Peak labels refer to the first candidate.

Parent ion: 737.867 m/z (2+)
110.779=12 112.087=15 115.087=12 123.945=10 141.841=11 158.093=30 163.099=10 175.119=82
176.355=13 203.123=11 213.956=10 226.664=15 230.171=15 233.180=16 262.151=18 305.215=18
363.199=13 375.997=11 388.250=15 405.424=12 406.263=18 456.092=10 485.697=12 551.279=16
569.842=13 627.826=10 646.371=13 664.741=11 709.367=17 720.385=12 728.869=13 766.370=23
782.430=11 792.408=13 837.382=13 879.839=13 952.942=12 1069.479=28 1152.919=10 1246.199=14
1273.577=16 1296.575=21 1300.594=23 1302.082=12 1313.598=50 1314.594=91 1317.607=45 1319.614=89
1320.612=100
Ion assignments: 112.087 immonium R-NH3, 158.093 y1-NH3, 175.119 y1, 262.151 y2, 305.215 cleaved tag, 363.199 y3, 406.263 b1, 551.279 y5, 709.367 b4, 728.869 p-H2O^2+, 766.370 y7, 792.408 b5-H2O, 1069.479 y10
Match: (tmtpro)-TSSETNSTTSR (confidence 99%)
Mods: a TMTpro tag on the N-terminus
Theoretical neutral mass: 1473.7232 Da
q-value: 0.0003
Protein: Biorientation of chromosomes in cell division protein 1-like 1 (BOD1L1, Q8NFC6)
Species: Homo sapiens
Observed mass: 1473.719 Da
Residues the ladder does not order: S2-E4, T5-N6, S7-T8

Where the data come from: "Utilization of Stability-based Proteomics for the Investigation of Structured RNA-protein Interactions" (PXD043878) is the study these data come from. Organism(s): Homo sapiens. Conditions of this sample: strain: LNCaP; material: nuclear lysate. The peptides come from proteins digested with trypsin. Spectra from Orbitrap Exploris 480, fragmentation method HCD.